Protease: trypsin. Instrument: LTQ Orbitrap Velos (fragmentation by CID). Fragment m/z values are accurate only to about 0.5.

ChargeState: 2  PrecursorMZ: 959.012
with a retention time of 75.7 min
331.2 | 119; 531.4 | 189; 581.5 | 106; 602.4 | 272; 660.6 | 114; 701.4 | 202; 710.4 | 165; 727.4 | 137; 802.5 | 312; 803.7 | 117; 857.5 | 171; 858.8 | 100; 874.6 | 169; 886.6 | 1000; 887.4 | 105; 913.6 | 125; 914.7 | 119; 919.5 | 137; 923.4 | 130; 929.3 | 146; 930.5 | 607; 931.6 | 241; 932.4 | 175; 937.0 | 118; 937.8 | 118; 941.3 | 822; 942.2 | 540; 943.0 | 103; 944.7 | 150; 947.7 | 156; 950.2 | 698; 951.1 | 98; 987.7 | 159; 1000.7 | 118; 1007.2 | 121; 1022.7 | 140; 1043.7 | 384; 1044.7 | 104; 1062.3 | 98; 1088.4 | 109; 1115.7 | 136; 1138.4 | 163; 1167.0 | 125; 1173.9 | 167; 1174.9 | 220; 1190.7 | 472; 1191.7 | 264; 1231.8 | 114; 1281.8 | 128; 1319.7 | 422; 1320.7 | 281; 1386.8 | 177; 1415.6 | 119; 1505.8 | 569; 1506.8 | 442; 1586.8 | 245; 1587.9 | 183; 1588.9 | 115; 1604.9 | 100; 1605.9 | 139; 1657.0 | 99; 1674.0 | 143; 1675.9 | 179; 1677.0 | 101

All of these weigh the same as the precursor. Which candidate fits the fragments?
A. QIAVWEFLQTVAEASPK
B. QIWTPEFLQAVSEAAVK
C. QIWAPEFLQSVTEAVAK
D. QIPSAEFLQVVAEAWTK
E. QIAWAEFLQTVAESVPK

Chosen: A (QIAVWEFLQTVAEASPK). Counting the matched b and y ions gives 20 for A, 2 for B, 3 for C, 2 for D and 5 for E.

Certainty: firm, 99%
Fragment ions: 331.2 y3, 531.4 y5, 581.5 b5-NH3, 602.4 y6, 660.6 y12^2+, 701.4 y7, 710.4 b6-NH3, 727.4 b6, 802.5 y8, 803.7 y8 13C, 857.5 b7-NH3, 874.6 b7, 930.5 y9, 931.6 y9 13C, 950.2 parent-H2O^2+, 987.7 b8, 1043.7 y10, 1044.7 y10 13C, 1115.7 b9, 1190.7 y11, 1191.7 y11 13C, 1319.7 y12, 1320.7 y12 13C, 1386.8 b12, 1505.8 y13, 1506.8 y13 13C, 1604.9 y14, 1657.0 b15-NH3, 1674.0 b15, 1675.9 y15, 1677.0 y15 13C